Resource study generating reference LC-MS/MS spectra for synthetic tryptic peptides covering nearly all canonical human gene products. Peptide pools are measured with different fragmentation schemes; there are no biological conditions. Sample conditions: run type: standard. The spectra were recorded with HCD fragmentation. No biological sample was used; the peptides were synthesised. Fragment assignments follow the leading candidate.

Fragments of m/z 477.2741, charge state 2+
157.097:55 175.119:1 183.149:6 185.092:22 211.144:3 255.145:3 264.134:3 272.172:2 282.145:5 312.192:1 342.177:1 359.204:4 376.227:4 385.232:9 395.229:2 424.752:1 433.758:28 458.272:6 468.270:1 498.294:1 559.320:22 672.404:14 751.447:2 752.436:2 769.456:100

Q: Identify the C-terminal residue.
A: Residue: arginine (R).

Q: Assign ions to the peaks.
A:
ion	m/z
y7	769.456
a2	157.097
y8++	433.758
b2	185.092
y5	559.320
y6	672.404
y7++	385.232
int PL-CO	183.149
y4	458.272
b3	282.145
y3	359.204
y7-H2O++	376.227
int PL	211.144
y2-NH3	255.145
b3-H2O	264.134
y7-H2O	751.447
y2	272.172
y7-NH3	752.436
b4	395.229
y3-NH3	342.177
int PLT	312.192
y1	175.119
parent-H2O++	468.270
int PLTVS	498.294
y8-H2O++	424.752

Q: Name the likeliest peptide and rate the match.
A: {"SPPLTVSPR": 0.99}

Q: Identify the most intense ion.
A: It is y7 at m/z 769.456: the last 7 residues (PLTVSPR), charge 1+.

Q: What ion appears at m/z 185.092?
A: For m/z 185.092, the assignment is b2: the first 2 residues (SP), charge 1+.

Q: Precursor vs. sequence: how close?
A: Since the calculated m/z is 477.2744, the error works out to -0.6 ppm.